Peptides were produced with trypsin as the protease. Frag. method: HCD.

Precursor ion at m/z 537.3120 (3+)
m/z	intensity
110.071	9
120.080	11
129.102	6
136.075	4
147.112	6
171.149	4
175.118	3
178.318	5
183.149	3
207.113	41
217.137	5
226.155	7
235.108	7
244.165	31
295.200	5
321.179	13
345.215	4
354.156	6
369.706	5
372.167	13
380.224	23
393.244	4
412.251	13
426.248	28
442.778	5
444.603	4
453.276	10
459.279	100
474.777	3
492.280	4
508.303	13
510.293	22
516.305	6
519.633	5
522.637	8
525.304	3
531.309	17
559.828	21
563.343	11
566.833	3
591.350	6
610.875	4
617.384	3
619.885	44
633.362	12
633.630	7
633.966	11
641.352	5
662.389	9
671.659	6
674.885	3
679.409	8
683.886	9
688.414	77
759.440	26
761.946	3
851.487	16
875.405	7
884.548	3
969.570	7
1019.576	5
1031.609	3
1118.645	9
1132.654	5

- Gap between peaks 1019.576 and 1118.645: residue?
  Between the peaks lies a gap of 99.069, matching valine (V), for which the residue mass is 99.068.

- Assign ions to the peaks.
  147.11,y(1)
244.17,y(2)
345.22,y(3)
492.28,y(4)
591.35,y(5)
662.39,y(6)
759.44,y(7)
380.22,y(7)^2
969.57,y(9)
563.34,y(10)^2
619.89,y(11)^2
688.41,y(12)^2
459.28,y(12)^3
761.95,y(13)^2
508.30,y(13)^3
235.11,b(2)
372.17,b(3)
641.35,b(5)
321.18,b(5)^2
369.71,b(6)^2
851.49,b(7)
426.25,b(7)^2
474.78,b(8)^2
1019.58,b(9)
510.29,b(9)^2
1118.65,b(10)
559.83,b(10)^2
633.36,b(11)^2
683.89,b(12)^2
129.10,y(1)-H2O
226.16,y(2)-H2O
610.88,y(11)-H2O^2
679.41,y(12)-H2O^2
354.16,b(3)-H2O
674.89,b(12)-H2O^2
207.11,a(2)
531.31,precursor-H2O^3
110.07,imm(H)
120.08,imm(F)

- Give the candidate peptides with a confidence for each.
    SFHLRPLPAVFTPK (0.99)